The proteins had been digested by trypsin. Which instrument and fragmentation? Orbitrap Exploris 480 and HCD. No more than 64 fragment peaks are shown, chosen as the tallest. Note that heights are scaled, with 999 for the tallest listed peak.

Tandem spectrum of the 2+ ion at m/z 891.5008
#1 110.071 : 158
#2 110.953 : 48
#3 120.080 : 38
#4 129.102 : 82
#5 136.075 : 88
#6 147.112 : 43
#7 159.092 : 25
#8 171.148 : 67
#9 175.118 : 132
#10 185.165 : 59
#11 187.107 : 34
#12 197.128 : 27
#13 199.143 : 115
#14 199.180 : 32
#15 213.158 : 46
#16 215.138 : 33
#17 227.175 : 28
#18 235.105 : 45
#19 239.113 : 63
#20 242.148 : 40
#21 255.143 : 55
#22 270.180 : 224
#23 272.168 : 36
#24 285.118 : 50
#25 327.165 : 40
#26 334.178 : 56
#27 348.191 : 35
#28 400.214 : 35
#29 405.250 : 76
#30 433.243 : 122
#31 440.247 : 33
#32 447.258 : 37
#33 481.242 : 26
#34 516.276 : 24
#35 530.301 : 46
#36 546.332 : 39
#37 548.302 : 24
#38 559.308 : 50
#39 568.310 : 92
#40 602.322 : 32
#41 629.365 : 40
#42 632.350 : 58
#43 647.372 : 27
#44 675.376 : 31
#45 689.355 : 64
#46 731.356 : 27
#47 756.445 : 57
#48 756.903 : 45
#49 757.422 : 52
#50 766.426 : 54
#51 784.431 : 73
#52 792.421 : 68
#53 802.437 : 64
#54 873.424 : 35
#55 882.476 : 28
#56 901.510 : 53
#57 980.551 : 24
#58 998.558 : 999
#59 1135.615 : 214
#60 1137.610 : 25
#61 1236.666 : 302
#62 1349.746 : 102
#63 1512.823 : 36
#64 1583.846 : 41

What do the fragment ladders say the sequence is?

From precursor m/z 891.5008 and charge 2+, the neutral mass comes to 1780.987 Da.

Take water plus a proton (19.018) as the start and read the y series from the C-terminus:
y1 175.118: +156.100 = R
y 602.322: +427.204 = an unread stretch
y 689.355: +87.033 = S
y 802.437: +113.082 = L/I
y 901.510: +99.073 = V
y 998.558: +97.048 = P
y 1135.615: +137.057 = H
y 1236.666: +101.051 = T
y 1349.746: +113.080 = L/I
y 1583.846: +234.100 = a gap that could be A + Y, or F + S, or H + P
MH+ exceeds the last y ion by 198.15, corresponding to a gap consistent with V + V

b ions: N-terminus first, starting mass one proton (1.007):
b2 199.143: +198.136 = a gap consistent with V + V
b3 270.180: +71.037 = A
b4 433.243: +163.063 = Y
b6 647.372: +214.129 = a gap that could be L/I + T
b7 784.431: +137.059 = H
b9 980.551: +196.120 = a gap that could be P + V

What the steps support is [gap 198.136]AYLTHPVLS[gap 427.204]R; they leave the rest open. I and L are not distinguished.

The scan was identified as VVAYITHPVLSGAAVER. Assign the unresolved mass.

198.136: VV, 198.137 by calculation
427.204: GAAVE, 427.207 by calculation
Calculated mass 1780.984 Da; observed 1780.987 Da.

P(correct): 99%
Marked peaks: imm. H (110.07), imm. Y (136.08), a2 (171.15), y1 (175.12), internal VL-CO (185.17), internal PV (197.13), b2 (199.14), internal VL (213.16), internal IT (215.14), internal AY (235.11), internal TH (239.11), internal AAV (242.15), b3 (270.18), internal AYI (348.19), a4 (405.25), b4 (433.24), internal VAYI (447.26), y11-H2O 2+ (559.31), y11 2+ (568.31), y6 (602.32), b6-H2O (629.37), b6 (647.37), y13 2+ (675.38), y7 (689.36), y14 2+ (756.90), b7-H2O (766.43), b7 (784.43), y15 2+ (792.42), y8 (802.44), y9 (901.51), b9 (980.55), y10 (998.56), y11 (1135.62), y12 (1236.67), y13 (1349.75), y15 (1583.85)